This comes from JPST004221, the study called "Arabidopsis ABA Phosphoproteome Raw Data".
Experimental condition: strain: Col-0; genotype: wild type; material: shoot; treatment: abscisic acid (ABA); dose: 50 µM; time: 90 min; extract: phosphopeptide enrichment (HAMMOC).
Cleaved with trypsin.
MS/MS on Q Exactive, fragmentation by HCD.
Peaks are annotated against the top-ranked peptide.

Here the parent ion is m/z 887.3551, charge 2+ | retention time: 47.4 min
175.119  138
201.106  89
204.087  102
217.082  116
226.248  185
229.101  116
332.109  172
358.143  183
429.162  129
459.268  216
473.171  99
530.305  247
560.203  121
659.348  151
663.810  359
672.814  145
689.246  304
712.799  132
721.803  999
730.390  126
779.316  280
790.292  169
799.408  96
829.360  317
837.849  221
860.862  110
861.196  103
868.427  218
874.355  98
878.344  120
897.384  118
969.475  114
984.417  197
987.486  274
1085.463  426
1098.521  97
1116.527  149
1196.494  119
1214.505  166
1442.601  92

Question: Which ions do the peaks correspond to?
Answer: y1 (175.119) | y5 (459.268) | y6 (530.305) | y7 (659.348) | y8 (730.390) | y9 (897.384) | y10 (984.417) | y11 (1085.463) | y12 (1214.505) | y14 (1442.601) | y14(2+) (721.803) | y15(2+) (779.316) | b2 (217.082) | b3 (332.109) | b4 (429.162) | b5 (560.203) | b6 (689.246) | b7 (790.292) | y9-98 (799.408) | y11-98 (987.486) | y12-98 (1116.527) | y12-18 (1196.494) | y14-98(2+) (672.814) | y14-18(2+) (712.799) | precursor-18(2+) (878.344) | PM-28 internal (201.106) | PM internal (229.101) | PME internal (358.143) | EDPM internal (473.171)

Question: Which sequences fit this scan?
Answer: SEDPMETSS(ph)AEAGGGIR
Conf.: very high

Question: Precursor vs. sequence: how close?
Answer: The theoretical m/z is 887.3535, which gives an error of +1.8 ppm.

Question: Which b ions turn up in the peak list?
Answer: b2, b3, b4, b5, b6 and b7.

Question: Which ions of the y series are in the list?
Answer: y1, y5, y6, y7, y8, y9, y10, y11, y12, y14 and y15.

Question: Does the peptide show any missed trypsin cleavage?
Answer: No site was missed.